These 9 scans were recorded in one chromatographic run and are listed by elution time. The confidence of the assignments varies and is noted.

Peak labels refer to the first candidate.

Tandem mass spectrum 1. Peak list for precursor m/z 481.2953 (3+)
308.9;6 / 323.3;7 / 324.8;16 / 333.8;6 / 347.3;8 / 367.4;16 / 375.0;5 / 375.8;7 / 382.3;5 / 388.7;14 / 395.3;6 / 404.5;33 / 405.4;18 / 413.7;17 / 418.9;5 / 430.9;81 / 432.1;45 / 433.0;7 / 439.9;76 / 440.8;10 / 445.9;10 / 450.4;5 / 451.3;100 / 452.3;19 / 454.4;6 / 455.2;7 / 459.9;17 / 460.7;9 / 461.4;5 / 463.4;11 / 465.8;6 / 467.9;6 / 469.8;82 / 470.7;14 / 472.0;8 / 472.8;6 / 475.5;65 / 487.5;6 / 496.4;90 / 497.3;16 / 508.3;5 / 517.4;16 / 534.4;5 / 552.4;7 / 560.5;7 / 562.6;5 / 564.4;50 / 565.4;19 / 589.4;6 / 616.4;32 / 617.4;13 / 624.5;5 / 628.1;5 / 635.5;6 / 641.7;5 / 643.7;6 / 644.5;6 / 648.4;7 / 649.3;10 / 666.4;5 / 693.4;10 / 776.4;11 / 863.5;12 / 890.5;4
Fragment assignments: 451.3 -> y1, 496.4 -> b6^2, 475.5 -> prec-H2O^3, 616.4 -> b3, 452.3 -> y1+i, 413.7 -> y4^2, 517.4 -> b2, 388.7 -> b4^2, 617.4 -> b3+i, 776.4 -> b4, 463.4 -> y5^2, 445.9 -> b5^2, 649.3 -> y3-NH3, 552.4 -> y2, 648.4 -> y3-H2O, 666.4 -> y3, 890.5 -> b5
Interpretation: (tmtpro)-VIVC(cam)NTK(tmtpro) (fairly high)
Mods: a TMTpro tag on the N-terminus, carbamidomethylation on C4 and a TMTpro tag on K7
Formula: C51[13C]14H114N12[15N]4O17S
Calculated mass: 1440.8620 Da
Neutral mass: 1440.864 Da

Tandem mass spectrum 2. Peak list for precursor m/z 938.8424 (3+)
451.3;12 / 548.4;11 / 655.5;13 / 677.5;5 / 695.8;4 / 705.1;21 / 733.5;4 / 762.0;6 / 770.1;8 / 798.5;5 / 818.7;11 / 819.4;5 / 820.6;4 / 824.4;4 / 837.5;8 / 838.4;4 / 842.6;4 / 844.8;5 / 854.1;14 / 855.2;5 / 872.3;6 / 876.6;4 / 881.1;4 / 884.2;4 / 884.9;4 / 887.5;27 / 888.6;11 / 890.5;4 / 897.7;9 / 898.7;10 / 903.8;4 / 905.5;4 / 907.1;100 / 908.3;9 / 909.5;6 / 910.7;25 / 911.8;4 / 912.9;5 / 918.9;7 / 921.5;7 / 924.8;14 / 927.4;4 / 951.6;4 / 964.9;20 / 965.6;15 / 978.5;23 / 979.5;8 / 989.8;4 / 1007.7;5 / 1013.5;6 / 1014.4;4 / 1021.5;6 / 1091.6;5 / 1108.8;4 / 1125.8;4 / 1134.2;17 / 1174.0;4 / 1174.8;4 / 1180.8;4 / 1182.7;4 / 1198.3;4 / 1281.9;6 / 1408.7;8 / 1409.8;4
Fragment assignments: 705.1 -> b10^2, 854.1 -> b14^2, 655.5 -> b9^2, 451.3 -> y1, 818.7 -> b13^2, 898.7 -> b5, 897.7 -> b15^2, 837.5 -> y4, 1408.7 -> b10, 762.0 -> b12^2, 1013.5 -> b6, 1021.5 -> y6, 1091.6 -> y7-NH3, 733.5 -> b11^2, 1182.7 -> b20^2, 989.8 -> b17^2, 1409.8 -> b10+i, 838.4 -> y4+i, 1108.8 -> y7, 1014.4 -> b6+i
Interpretation: (tmtpro)-TVTYEDPQAVGGLASALDNR(cit)K(tmtpro) (fairly high)
Mods: a TMTpro tag on the N-terminus, citrullination on R20 and a TMTpro tag on K21
Formula: C110[13C]14H202N28[15N]4O41
Calculated mass: 2813.5056 Da
Neutral mass: 2813.505 Da

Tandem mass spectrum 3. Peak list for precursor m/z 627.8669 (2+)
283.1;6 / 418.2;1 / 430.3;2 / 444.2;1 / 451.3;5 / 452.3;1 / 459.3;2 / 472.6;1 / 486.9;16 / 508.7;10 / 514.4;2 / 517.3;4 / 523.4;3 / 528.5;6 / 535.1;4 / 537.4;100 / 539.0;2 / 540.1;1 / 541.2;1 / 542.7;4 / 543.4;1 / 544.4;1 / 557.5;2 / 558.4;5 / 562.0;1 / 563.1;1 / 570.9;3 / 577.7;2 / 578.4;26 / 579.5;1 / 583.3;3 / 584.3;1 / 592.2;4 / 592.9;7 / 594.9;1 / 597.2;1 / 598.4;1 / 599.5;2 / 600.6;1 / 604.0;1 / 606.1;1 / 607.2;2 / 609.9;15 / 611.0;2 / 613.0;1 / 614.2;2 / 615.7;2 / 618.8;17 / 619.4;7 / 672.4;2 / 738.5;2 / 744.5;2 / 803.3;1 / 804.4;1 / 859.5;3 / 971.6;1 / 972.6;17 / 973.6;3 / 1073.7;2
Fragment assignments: 972.6 -> b6, 618.8 -> prec-H2O^2, 283.1 -> y2, 517.3 -> b2, 973.6 -> b6+i, 859.5 -> b5, 744.5 -> b4
Interpretation: (tmtpro)-LVINDLTY (fairly high)
Mods: a TMTpro tag on the N-terminus
Formula: C52[13C]7H96N10[15N]2O17
Calculated mass: 1253.7192 Da
Neutral mass: 1253.719 Da
Specificity: one end was not made by the enzyme

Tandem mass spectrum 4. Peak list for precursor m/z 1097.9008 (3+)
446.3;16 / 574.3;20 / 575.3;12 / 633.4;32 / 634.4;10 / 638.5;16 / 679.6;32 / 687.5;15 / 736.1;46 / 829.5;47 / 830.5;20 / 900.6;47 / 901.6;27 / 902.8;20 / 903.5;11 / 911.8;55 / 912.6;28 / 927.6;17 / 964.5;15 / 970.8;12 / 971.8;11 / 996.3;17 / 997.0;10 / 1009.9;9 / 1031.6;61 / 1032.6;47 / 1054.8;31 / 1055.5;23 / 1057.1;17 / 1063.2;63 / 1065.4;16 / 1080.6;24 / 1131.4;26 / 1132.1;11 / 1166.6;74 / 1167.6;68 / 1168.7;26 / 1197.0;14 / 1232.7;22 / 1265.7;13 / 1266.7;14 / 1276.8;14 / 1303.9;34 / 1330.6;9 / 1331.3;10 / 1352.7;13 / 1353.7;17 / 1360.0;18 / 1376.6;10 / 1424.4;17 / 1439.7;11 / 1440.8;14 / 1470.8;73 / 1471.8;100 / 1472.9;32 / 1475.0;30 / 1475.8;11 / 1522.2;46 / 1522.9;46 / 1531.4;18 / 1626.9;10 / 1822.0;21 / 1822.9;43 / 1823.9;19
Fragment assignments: 1166.6 -> y10, 1470.8 -> b12, 1167.6 -> y10+i, 1031.6 -> b7, 911.8 -> y17^2, 1032.6 -> b7+i, 900.6 -> b6, 829.5 -> b5, 736.1 -> b12^2, 679.6 -> b11^2, 633.4 -> b3, 1054.8 -> b19-H2O^2, 901.6 -> b6+i, 1131.4 -> y22^2, 1822.0 -> y17, 574.3 -> y5, 830.5 -> b5+i, 1360.0 -> b24^2, 996.3 -> y19^2, 446.3 -> y4, 964.5 -> y8, 687.5 -> y6, 1197.0 -> y23^2, 1352.7 -> y12, 1265.7 -> y11, 970.8 -> b17^2, 1439.7 -> y13, 634.4 -> b3+i, 1330.6 -> y26^2
Interpretation: (tmtpro)-TVQPVAMGPDGLPVDASSVSN(deam)NYIQTLGR (fairly high) or (tmtpro)-TVQPVAMGPDGLPVDASSVSNN(deam)YIQTLGR (very low)
Mods: a TMTpro tag on the N-terminus and deamidation on N21
Formula: C136[13C]7H232N36[15N]2O48S
Calculated mass: 3290.6777 Da
Neutral mass: 3290.681 Da

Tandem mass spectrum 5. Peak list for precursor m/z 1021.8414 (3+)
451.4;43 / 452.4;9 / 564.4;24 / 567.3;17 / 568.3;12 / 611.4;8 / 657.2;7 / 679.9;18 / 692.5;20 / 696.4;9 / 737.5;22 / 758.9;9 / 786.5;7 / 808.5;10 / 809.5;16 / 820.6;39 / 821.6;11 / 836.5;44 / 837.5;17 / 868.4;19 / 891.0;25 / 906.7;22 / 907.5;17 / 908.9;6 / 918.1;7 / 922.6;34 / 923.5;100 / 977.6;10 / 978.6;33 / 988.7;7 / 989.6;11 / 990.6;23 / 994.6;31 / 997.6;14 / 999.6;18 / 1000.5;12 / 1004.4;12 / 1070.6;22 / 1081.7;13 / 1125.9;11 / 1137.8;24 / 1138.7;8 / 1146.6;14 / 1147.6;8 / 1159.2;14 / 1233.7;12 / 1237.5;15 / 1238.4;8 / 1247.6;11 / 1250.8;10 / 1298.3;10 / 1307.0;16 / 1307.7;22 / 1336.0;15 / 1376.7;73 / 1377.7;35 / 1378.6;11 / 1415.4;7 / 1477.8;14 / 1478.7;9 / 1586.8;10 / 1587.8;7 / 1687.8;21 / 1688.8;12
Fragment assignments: 1376.7 -> b9, 836.5 -> b5, 451.4 -> y1, 820.6 -> y4, 1377.7 -> b9+i, 564.4 -> y2, 1070.6 -> y6, 737.5 -> b4 or b10^2, 1687.8 -> y11, 692.5 -> y3, 999.6 -> b6, 837.5 -> b5+i, 1307.0 -> b19^2, 1146.6 -> b7, 1477.8 -> y9, 997.6 -> b14^2, 1233.7 -> y7, 1688.8 -> y11+i, 1000.5 -> b6+i, 1247.6 -> b8, 821.6 -> y4+i, 1298.3 -> b19-H2O^2, 808.5 -> a5, 1586.8 -> b11, 1250.8 -> b18^2, 452.4 -> y1+i, 1478.7 -> y9+i, 1147.6 -> b7+i, 1587.8 -> b11+i, 988.7 -> b14-H2O^2, 908.9 -> y12^2
Interpretation: (tmtpro)-GFEVVYM(ox)TEPIDEYC(triox)VQQLK(tmtpro) (fairly high)
Mods: a TMTpro tag on the N-terminus, oxidation on M7, trioxidation on C15 and a TMTpro tag on K20
Formula: C124[13C]14H213N25[15N]4O44S2
Calculated mass: 3062.5114 Da
Neutral mass: 3062.502 Da

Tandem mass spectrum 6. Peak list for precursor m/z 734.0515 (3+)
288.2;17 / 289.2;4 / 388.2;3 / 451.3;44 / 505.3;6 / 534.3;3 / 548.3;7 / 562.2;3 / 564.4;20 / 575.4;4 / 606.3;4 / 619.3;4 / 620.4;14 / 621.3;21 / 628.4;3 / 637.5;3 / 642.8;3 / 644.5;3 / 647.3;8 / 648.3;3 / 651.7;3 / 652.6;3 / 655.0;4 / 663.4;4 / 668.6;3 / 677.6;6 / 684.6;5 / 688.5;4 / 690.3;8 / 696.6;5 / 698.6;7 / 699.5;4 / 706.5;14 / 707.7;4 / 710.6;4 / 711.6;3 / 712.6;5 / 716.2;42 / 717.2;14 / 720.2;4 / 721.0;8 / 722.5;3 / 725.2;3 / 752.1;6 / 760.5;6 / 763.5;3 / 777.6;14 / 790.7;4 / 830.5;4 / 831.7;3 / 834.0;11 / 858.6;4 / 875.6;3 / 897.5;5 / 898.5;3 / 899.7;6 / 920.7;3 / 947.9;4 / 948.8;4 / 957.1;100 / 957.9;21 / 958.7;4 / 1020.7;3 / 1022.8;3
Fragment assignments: 957.1 -> b13^2, 564.4 -> y9^2, 288.2 -> y2, 777.6 -> b10^2, 620.4 -> b2, 834.0 -> b11^2, 647.3 -> y5, 721.0 -> b9^2, 760.5 -> y6, 897.5 -> y7, 830.5 -> b4, 898.5 -> y7+i, 648.3 -> y5+i, 534.3 -> y4
Interpretation: (tmtpro)-WEPLQDTEHLIMDLR (high)
Mods: a TMTpro tag on the N-terminus
Formula: C92[13C]7H155N23[15N]2O29S
Calculated mass: 2199.1319 Da
Neutral mass: 2199.133 Da
Specificity: one end was not made by the enzyme

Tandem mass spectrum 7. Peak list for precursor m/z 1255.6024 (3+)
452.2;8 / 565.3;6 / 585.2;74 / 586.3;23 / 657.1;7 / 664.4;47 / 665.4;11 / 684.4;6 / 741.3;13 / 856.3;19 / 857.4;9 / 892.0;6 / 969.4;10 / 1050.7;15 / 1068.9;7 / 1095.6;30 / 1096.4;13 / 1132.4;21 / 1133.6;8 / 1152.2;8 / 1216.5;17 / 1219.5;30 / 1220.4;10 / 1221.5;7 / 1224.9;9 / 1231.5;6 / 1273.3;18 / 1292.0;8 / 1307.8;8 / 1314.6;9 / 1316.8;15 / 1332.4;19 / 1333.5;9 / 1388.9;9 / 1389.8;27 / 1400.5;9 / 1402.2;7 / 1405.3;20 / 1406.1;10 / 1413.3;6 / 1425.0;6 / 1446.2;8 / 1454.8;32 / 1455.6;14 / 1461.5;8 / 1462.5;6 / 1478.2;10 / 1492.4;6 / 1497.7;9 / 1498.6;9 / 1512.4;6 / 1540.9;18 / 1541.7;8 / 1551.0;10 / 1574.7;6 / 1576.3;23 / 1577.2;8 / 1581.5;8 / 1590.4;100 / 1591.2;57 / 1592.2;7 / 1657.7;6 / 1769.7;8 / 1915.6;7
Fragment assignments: 1590.4 -> b24^2, 585.2 -> y5, 664.4 -> b3, 1454.8 -> b21^2, 1095.6 -> b15^2, 1219.5 -> y11, 586.3 -> y5+i, 1132.4 -> y10, 856.3 -> y8, 1540.9 -> b23^2, 1273.3 -> b18^2, 1216.5 -> b17^2, 1316.8 -> b19^2, 741.3 -> y7, 665.4 -> b3+i, 1551.0 -> y26^2, 969.4 -> y9, 1220.4 -> y11+i, 1497.7 -> b10, 1498.6 -> b10+i, 1314.6 -> y12-H2O, 857.4 -> y8+i, 1152.2 -> b16^2, 1461.5 -> y13, 452.2 -> b1, 1133.6 -> y10+i, 1462.5 -> y13+i, 565.3 -> b2, 684.4 -> y6, 1574.7 -> y14, 1512.4 -> b22^2, 1657.7 -> b11
Interpretation: (tmtpro)-FLVPDM(ox)MDDIC(cam)QEQFLELSYLN(deam)GVPEPSR at M+1 (fairly high)
Mods: a TMTpro tag on the N-terminus, oxidation on M6, carbamidomethylation on C11 and deamidation on N22
Formula: C160[13C]7H256N36[15N]2O54S3
Calculated mass: 3762.7792 Da
Neutral mass: 3763.785 Da (M+1 peak)

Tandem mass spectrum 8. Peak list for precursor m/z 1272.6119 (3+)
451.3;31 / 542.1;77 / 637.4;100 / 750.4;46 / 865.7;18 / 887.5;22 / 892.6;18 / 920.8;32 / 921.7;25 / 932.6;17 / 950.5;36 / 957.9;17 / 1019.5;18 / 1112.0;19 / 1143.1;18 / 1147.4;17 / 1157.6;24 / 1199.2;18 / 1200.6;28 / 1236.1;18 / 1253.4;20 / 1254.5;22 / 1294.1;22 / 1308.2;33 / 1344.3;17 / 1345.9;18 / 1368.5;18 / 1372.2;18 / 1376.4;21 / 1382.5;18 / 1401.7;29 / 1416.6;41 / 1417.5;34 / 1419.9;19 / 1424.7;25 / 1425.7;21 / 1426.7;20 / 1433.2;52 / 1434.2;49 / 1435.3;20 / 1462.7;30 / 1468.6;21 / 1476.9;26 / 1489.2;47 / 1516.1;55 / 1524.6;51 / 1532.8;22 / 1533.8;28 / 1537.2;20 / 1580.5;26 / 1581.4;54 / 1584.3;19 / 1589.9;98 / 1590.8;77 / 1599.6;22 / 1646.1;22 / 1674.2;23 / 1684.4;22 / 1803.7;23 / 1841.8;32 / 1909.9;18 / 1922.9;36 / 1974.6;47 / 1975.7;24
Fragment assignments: 637.4 -> y3, 1589.9 -> b26^2, 1433.2 -> b23^2, 750.4 -> y4, 1416.6 -> b10, 950.5 -> y6, 1417.5 -> b10+i, 920.8 -> y14^2, 451.3 -> y1, 1200.6 -> y19^2, 1674.2 -> b28-H2O^2 or b28-NH3^2, 1294.1 -> b21-H2O^2, 1376.4 -> b22^2, 1584.3 -> y25^2, 892.6 -> y13^2, 1143.1 -> y18^2, 932.6 -> y6-H2O
Interpretation: (tmtpro)-AGQSSEEEMYNN(deam)EEAGPAFEEFLSLIGEK(tmtpro) at M+1 (low) or (tmtpro)-AGQSSEEEMYN(deam)NEEAGPAFEEFLSLIGEK(tmtpro) at M+1 (very low) or (tmtpro)-AGQ(deam)SSEEEMYNNEEAGPAFEEFLSLIGEK(tmtpro) at M+1 (very low)
Neutral mass: 3814.814 Da (M+1 peak)

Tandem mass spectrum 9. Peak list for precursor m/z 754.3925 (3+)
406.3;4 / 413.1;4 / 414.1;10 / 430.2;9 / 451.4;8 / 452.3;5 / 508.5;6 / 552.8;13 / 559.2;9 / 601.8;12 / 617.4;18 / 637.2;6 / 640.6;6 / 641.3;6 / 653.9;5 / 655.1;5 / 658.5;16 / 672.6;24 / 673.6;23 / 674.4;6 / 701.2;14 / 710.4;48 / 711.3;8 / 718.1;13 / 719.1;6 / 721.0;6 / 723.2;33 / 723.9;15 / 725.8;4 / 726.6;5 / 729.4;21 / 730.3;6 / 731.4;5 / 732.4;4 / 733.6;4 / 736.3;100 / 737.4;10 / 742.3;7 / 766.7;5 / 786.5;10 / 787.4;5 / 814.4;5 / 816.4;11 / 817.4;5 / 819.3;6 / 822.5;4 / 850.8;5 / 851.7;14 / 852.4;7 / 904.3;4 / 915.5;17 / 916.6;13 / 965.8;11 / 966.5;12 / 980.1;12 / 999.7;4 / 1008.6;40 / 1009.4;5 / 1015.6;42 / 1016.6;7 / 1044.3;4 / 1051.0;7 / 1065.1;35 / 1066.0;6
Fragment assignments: 1008.6 -> b16^2, 1065.1 -> b17^2, 723.2 -> b11^2, 915.5 -> b14^2, 658.5 -> b10^2, 601.8 -> b9^2, 980.1 -> b15^2, 786.5 -> b5-H2O, 787.4 -> b5-H2O+i, 406.3 -> b1
Interpretation: (tmtpro)-TPMGIVLDALEQQEEGIN (low)
Neutral mass: 2260.156 Da

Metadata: Species sampled: Homo sapiens. Sample details: material: retina (macular punch inferior to fovea); mixed in multiplex: post-mortem interval 12 h and 18 h, 7 donors; fraction: high pH fraction 24% acetonitrile. Enzyme used for proteolysis: trypsin. Instrument: Orbitrap Eclipse, CID. Fragment masses are of low resolution, good to about 0.5 m/z.